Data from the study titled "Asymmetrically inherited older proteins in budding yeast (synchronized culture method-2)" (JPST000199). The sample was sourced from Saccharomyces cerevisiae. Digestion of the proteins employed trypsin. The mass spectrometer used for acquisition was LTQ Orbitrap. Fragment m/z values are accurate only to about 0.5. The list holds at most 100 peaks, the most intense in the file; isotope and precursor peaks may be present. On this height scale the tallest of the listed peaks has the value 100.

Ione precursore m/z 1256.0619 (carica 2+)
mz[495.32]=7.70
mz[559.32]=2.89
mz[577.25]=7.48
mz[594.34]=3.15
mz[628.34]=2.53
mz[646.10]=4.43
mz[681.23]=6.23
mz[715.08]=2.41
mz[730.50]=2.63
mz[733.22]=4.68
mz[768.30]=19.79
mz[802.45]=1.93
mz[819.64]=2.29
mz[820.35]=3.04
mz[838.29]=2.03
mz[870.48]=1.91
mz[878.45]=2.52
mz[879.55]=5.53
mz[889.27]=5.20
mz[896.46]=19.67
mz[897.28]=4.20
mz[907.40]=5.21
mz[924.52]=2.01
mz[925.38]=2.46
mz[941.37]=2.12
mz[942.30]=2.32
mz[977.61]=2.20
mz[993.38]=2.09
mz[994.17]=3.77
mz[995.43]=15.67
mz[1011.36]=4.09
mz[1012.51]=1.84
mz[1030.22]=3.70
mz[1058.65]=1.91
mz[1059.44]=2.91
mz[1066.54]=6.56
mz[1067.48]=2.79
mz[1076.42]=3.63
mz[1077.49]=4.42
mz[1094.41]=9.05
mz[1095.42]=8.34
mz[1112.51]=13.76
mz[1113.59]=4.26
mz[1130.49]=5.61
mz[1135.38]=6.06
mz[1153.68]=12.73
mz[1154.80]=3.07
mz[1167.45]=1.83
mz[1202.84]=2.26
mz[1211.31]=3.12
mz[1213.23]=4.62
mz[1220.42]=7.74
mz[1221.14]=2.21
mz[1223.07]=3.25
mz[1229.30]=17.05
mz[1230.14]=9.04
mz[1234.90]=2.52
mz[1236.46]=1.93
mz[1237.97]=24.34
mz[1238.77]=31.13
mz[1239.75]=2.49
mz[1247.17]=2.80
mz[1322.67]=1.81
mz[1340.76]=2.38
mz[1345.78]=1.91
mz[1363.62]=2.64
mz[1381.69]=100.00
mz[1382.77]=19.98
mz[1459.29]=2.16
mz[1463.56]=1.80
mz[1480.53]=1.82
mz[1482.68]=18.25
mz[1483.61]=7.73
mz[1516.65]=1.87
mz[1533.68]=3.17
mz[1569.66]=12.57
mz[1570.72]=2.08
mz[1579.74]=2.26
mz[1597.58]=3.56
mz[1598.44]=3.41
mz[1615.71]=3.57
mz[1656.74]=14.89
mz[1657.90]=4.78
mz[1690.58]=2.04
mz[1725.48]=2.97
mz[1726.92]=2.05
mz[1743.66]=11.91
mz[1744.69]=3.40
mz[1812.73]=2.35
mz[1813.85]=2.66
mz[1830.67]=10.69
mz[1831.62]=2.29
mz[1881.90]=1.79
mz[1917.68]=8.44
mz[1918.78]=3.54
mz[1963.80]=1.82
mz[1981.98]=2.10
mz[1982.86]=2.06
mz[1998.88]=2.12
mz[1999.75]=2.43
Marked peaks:
ion	m/z
y5	495.32
y8 or b7	768.30
b8-17	838.29
y9-18	878.45
y9	896.46
y9 M+1	897.28
b9-17	925.38
b9	942.30
y10	995.43
b10-18	1011.36
y11	1066.54
y11 M+1	1067.48
b11-18	1112.51
b11-18 M+1	1113.59
b11	1130.49
y12	1153.68
y12 M+1	1154.80
y14-18	1363.62
y14	1381.69
y14 M+1	1382.77
y15	1482.68
y15 M+1	1483.61
b15	1516.65
y16	1569.66
y16 M+1	1570.72
b16-18	1597.58
b16-18 M+1	1598.44
b16	1615.71
y17	1656.74
y17 M+1	1657.90
y18 or b17	1743.66
y19 or b18	1830.67
b19 or y20	1917.68
b20-18	1998.88
Candidate: QNSYTSSSSSTPMSAVQSSVSSSSK (confidence 99%)
Calculated mass: 2510.1079 Da | Precursor mass error: +0.6 ppm | Backbone bonds with an ion: 9 of 24 | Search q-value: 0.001 | Protein's organism: Saccharomyces cerevisiae | Neutral mass: 2510.109 Da | Stretches of unproven order: Q1-S8, P12-M13, Q17-V20, S21-K25